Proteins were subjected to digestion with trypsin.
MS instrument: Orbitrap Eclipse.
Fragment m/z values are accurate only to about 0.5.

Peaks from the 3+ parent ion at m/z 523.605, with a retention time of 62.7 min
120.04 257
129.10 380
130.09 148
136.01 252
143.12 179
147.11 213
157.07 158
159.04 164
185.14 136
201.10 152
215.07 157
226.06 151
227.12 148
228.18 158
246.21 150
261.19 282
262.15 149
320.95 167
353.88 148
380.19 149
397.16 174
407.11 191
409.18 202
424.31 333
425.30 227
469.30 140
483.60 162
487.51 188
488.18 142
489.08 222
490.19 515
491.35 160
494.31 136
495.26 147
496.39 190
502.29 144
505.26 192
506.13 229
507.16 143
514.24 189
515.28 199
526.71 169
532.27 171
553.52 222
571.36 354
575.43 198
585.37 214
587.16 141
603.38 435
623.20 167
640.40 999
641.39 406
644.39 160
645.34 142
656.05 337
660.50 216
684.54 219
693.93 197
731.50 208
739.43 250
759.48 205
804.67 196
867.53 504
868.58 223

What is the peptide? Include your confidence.
ATM[Oxidation]LGIVGAVSEYNK
Confidence: 99%

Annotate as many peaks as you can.
  147.11 y1
  261.19 y2
  424.31 y3
  640.40 y5
  739.43 y6
  867.53 y8
  490.19 b5
  603.38 b6
  759.48 b8
  380.19 b8++
  129.10 y1-H2O
  585.37 b6-H2O
  575.43 a6
  136.01 Y immonium
  491.35 b5 isotope
  641.39 y5 isotope
  868.58 y8 isotope

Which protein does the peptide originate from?
Mitochondrial association factor 1 form a1 (MAF1a1, S8GJB7), residues 342 to 356.

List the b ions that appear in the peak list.
b5, b6 and b8.

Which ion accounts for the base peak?
Ion y5 is the peak at m/z 640.40: the last 5 residues (SEYNK), charge 1+.

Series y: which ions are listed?
y1, y2, y3, y5, y6 and y8.